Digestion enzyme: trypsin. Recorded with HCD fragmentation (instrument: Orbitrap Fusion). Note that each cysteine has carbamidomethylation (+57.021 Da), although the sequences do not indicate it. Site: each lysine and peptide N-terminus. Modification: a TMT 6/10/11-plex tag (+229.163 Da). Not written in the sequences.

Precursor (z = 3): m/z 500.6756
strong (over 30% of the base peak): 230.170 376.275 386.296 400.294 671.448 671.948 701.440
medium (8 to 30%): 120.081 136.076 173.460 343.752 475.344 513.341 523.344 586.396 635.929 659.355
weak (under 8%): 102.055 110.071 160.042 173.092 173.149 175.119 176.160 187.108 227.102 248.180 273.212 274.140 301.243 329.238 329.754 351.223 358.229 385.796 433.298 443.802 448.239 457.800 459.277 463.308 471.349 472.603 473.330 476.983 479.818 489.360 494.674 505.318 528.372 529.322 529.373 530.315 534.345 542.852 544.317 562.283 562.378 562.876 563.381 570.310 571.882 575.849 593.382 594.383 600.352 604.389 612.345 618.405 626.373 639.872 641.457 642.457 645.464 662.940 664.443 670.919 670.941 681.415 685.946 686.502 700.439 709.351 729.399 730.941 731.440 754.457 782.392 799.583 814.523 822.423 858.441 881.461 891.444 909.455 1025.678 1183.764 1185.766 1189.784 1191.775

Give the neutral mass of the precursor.
1499.005 Da, found by subtracting 1.00728 from the m/z and multiplying the difference by 3.

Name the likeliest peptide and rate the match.
VKIPEVK
Confidence: 99%

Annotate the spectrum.
102.06 -> imm. E, 230.17 -> cleaved tag, 301.24 -> a1, 329.24 -> b1, 343.75 -> b2++, 351.22 -> y4++, 376.28 -> y1, 400.29 -> b3++, 475.34 -> y2, 494.67 -> parent-H2O+++, 513.34 -> b5++, 562.88 -> b6++, 586.40 -> y6++, 604.39 -> y3, 686.50 -> b2, 701.44 -> y4, 799.58 -> b3, 814.52 -> y5, 1025.68 -> b5
Likely also present: QTAEYSAFK [z=3] - 459.28 -> b2, 523.34 -> y2, 530.32 -> b3, 594.38 -> y3, 659.36 -> b4, 681.42 -> y4, 822.42 -> b5, 909.46 -> b6